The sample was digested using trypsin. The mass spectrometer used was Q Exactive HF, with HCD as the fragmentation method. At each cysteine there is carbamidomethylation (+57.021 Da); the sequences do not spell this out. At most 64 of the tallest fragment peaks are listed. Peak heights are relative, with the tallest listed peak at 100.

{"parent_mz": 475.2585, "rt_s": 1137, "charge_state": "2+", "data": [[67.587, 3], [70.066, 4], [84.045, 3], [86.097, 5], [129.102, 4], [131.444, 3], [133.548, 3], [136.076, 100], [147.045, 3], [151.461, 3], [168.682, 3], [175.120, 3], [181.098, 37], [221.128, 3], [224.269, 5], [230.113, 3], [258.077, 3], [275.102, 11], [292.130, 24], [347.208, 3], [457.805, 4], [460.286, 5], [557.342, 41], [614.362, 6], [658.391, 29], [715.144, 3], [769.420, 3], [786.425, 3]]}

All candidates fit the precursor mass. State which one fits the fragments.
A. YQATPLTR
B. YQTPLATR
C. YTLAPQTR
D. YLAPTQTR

B, YQTPLATR.

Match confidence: 99%
Fragment annotation:
- 70.07: Imm-P
- 84.05: Imm-Q-NH3
- 86.10: Imm-L/I
- 136.08: Imm-Y
- 175.12: y1
- 230.11: int. QT
- 275.10: b2-NH3
- 292.13: b2
- 347.21: y3
- 460.29: y4
- 557.34: y5
- 658.39: y6
- 769.42: y7-NH3